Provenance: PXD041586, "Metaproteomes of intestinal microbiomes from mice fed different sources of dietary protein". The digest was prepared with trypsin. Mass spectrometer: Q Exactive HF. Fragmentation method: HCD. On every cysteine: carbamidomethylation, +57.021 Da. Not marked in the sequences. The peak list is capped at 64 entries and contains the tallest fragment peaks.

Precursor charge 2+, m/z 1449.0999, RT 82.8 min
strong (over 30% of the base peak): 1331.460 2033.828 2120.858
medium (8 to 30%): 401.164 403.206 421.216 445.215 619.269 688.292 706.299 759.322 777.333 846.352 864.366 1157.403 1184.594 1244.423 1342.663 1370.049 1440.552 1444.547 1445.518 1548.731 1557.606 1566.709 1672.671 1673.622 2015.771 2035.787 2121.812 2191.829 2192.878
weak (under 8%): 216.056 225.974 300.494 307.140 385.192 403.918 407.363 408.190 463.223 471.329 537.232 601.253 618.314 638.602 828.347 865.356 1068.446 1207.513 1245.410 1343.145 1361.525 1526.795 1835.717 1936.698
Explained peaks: 307.140 is y2; 408.190 is y3; 537.232 is y4; 1157.403 is y9; 1244.423 is y10; 1331.460 is y11; 1444.547 is y12; 1557.606 is y13; 1672.671 is y14; 1835.717 is y15; 2033.828 is y17; 2120.858 is y18; 1370.049 is y24(2+); 706.299 is b7; 777.333 is b8; 864.366 is b9; 1566.709 is b15; 1361.525 is y24-NH3(2+); 688.292 is b7-H2O; 759.322 is b8-H2O; 846.352 is b9-H2O; 1207.513 is b12-H2O; 1548.731 is b15-H2O; 401.164 is int. PTSD; 619.269 is int. PTSDFA
Peptide matches:
1. ASPTSDFASPTYDLISSGCCQDETCK - 99%
Mods: only the fixed ones | Calculated monoisotopic mass: 2896.1837 Da | Share of listed intensity explained: 65% | Cleavages seen: 14 of 25 | Observed mass: 2896.185 Da